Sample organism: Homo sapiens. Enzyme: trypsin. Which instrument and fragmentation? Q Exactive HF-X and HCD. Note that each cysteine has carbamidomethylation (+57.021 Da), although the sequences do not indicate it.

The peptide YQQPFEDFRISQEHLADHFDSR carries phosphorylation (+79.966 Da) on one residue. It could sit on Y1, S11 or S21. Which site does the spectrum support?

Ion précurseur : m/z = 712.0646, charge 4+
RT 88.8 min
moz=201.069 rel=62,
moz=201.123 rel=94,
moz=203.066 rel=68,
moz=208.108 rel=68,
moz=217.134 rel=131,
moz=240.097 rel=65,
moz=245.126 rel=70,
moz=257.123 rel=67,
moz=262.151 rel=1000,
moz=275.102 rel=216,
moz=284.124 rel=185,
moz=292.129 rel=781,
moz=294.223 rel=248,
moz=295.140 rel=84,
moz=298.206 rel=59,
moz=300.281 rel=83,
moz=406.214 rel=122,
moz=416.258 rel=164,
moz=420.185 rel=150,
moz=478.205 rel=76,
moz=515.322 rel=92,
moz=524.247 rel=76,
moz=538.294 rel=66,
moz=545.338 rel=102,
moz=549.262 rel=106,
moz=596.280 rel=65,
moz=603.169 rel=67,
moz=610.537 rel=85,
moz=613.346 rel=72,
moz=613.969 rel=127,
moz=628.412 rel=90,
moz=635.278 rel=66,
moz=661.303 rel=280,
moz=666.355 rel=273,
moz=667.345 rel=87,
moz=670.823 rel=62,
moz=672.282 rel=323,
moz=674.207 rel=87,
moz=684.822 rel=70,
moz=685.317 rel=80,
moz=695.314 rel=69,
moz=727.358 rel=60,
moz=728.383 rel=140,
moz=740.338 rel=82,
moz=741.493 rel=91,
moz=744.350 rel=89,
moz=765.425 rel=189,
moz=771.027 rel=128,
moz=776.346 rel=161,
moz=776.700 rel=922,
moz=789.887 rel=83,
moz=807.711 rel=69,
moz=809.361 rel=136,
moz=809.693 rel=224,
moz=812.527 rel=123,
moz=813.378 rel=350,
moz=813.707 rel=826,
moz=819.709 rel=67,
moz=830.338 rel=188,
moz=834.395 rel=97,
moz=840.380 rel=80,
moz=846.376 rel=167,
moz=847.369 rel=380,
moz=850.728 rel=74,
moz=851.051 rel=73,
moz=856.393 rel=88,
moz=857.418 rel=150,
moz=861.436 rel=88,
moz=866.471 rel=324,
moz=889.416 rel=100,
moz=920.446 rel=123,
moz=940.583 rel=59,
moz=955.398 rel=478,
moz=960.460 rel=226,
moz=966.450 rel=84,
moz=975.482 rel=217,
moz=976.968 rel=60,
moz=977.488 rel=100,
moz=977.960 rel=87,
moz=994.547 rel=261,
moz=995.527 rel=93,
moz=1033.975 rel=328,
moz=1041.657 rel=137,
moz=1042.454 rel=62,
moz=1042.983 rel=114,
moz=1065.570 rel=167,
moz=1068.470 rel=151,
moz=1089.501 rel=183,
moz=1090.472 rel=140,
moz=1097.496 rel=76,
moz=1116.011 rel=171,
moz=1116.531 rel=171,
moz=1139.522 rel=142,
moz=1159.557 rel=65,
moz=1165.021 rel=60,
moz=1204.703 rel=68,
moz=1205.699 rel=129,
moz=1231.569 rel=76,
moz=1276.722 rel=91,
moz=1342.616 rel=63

YQQPFEDFRIS[Phospho]QEHLADHFDSR, with S11 as the site. Checked against b2+ at 292.129, b3+ at 420.185 and y19+++ at 809.361: S11 fits, no fit for Y1. A fit to y2+ at 262.151, y5+ at 661.303 and y7+ at 847.369 is obtained with S11 and not with S21.

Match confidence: 0.99
Matched peaks: 245.126 (y2-NH3+), 262.151 (y2+), 275.102 (b2-NH3+), 292.129 (b2+), 420.185 (b3+), 524.247 (y4+), 549.262 (y9++), 661.303 (y5+), 776.346 (y6+), 809.361 (y19+++), 809.693 (y19+++ isotope), 830.338 (y7-NH3+), 847.369 (y7+), 920.446 (y15-H3PO4++), 960.460 (y8+), 977.960 (y16-H3PO4++), 1097.496 (y9+), 1116.011 (y18-H3PO4++), 1165.021 (y18++)